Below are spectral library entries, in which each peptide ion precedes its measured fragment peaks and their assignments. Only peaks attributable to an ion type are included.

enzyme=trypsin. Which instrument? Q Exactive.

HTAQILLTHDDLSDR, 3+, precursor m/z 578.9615
101.071: 10 (immonium Q); 110.071: 100 (immonium H); 175.118: 33 (y1); 199.180: 24 (internal-IL-CO); 200.103: 6 (internal-AQ); 227.174: 7 (internal-IL); 239.113: 13 (b2); 242.148: 6 (internal-QI);
301.148: 7 (internal-TAQ); 420.198: 6 (b4-H2O); 429.191: 20 (y7++); 438.207: 6 (b4); 490.260: 14 (y4); 523.295: 5 (a5); 533.285: 5 (b5-H2O); 551.290: 17 (b5);
605.287: 14 (y5); 646.364: 5 (b6-H2O); 664.374: 12 (b6); 720.311: 27 (y6); 857.367: 22 (y7); 958.417: 19 (y8); 1071.494: 17 (y9); 1184.572: 4 (y10)
Confidence: high